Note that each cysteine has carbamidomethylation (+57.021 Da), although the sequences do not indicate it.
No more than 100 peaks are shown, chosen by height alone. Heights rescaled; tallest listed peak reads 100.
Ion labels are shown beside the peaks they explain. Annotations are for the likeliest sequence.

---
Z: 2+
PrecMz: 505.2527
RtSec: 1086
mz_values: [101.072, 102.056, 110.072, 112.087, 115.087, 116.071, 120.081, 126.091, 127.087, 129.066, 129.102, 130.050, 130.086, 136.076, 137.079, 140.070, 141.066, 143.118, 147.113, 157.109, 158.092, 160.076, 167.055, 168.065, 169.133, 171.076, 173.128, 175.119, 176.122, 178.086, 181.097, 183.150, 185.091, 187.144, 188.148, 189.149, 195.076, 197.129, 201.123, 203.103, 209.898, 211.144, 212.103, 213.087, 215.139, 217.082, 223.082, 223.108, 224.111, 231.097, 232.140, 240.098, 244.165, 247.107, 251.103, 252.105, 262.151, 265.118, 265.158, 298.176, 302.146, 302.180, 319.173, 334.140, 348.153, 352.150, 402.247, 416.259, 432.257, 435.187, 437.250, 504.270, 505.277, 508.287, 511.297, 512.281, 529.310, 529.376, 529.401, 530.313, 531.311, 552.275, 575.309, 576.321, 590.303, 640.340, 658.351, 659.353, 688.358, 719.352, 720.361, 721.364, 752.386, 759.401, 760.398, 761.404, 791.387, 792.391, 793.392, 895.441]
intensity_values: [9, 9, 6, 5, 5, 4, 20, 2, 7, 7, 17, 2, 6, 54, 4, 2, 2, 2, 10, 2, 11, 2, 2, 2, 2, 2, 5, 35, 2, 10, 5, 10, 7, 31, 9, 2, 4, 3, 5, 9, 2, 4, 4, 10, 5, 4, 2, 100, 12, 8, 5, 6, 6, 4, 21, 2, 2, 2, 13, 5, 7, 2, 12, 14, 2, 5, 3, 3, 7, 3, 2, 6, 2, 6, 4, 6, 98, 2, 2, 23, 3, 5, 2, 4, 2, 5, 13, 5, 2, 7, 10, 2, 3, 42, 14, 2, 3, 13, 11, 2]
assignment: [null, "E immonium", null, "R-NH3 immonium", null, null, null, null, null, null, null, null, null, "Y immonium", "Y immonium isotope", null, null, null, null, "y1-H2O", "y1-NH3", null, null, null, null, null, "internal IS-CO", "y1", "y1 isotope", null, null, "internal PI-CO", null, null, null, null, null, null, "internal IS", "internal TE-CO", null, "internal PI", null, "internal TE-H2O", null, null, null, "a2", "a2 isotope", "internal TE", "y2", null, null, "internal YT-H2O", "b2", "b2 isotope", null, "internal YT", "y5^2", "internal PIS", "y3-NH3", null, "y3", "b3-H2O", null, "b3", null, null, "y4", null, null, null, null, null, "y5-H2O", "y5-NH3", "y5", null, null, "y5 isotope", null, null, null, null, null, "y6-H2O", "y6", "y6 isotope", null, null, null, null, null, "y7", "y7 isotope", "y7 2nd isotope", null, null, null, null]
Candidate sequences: {"SYTEPISGR": "99%"}
Mods: none
Molecular formula: C43H68N12O16
Theoretical neutral mass: 1008.4876 Da
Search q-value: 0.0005
Source protein: Imidazole glycerol phosphate synthase hisHF (PHATRDRAFT_19324, B7FVQ7)
Residues: 333-341
Taxon: Phaeodactylum tricornutum
Measured neutral mass: 1008.491 Da
Residues whose order the peaks leave open: S1-Y2

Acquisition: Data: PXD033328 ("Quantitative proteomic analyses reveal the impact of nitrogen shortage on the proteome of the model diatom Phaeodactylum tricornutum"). Sample species: Phaeodactylum tricornutum. Sample conditions: strain: Pt1 CCMP2561; material: cells; time: 7 days. Digestion protease: trypsin. Fragmentation: HCD; instrument: Q Exactive HF.